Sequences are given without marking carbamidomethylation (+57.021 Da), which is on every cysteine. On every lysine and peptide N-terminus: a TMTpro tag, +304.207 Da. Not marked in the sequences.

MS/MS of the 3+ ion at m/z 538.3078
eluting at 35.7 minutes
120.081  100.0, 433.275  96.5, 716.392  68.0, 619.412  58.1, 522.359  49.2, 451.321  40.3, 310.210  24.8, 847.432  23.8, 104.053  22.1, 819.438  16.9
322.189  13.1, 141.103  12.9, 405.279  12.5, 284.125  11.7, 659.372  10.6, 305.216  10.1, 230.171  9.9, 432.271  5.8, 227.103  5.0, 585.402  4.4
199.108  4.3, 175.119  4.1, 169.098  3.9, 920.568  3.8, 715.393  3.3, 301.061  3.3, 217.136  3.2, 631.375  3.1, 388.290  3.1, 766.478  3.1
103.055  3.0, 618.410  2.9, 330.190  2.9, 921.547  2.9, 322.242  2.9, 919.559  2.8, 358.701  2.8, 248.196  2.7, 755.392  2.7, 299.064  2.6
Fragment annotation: y1 +K = 451.32, y2 +A = 522.36, y3 +P = 619.41, y3^2 = 310.21, y4 +F = 766.48, b1 +Q = 433.28, b3 +PE = 659.37, b4 +G = 716.39, b5 +M = 847.43, a1 = 405.28, a3 = 631.38, a5 = 819.44, PA-CO internal = 141.10, PA internal = 169.10, PE-CO internal = 199.11, PE internal = 227.10, PEG internal = 284.13, imm M = 104.05, imm F = 120.08, cleaved tag = 305.22
Match: QPEGMFPAK (high)
Modifications: only the fixed ones
Precursor mass error: +4.7 ppm
Explained intensity: 88%
Backbone bonds with an ion: 7 of 8
Protein match: G protein-regulated inducer of neurite outgrowth 1 (Gprin1, Q3UNH4)
Order not fixed by the main ion series: P2-E3

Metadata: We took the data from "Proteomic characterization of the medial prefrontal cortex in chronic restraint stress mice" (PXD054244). Sample: Mus musculus. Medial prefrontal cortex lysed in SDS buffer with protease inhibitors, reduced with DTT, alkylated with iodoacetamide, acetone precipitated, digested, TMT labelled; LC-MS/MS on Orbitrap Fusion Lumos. Sample details: material: medial prefrontal cortex. Proteins were subjected to digestion with trypsin. MS used: Orbitrap Fusion Lumos.